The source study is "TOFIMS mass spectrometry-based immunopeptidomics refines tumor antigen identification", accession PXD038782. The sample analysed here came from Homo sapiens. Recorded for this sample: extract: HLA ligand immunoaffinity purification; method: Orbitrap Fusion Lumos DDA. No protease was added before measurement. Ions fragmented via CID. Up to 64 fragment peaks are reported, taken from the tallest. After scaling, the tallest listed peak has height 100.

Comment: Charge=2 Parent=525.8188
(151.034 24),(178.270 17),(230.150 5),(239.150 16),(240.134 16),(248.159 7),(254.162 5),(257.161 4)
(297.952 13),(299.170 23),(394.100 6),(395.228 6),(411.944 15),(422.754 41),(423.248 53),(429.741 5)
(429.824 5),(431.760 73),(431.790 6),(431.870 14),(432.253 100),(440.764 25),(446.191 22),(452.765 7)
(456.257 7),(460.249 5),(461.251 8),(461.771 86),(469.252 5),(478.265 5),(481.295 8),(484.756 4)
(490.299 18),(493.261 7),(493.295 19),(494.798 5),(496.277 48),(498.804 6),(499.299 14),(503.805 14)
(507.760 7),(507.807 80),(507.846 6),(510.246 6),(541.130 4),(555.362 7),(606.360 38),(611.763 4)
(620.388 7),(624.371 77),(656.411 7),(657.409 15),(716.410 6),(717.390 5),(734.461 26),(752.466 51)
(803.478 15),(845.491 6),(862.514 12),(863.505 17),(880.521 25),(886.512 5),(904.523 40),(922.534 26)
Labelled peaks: y7-NH3 2+ 432.253; y5 624.371; y7-H2O 2+ 431.760; y6 752.466; y4 496.277; b8 904.523; y5-H2O 606.360; y6-H2O 734.461; y7 2+ 440.764; y7 880.521; b3 299.170; y8 2+ 490.299; y7-NH3 863.505; b7 803.478; y7-H2O 862.514; y8-H2O 2+ 481.295; b5 555.362; b8 2+ 452.765; y2 248.159; b6 656.411; y3 395.228; y2-H2O 230.150; y4-H2O 478.265; b8-H2O 886.512; QK internal 257.161
Hits:
1. AVQKKTFTK	99%
Modified residues: none
Monoisotopic mass: 1049.6233 Da
Precursor mass error: -0.3 ppm
Share of listed intensity explained: 52%
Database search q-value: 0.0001
Order not fixed by the main ion series: none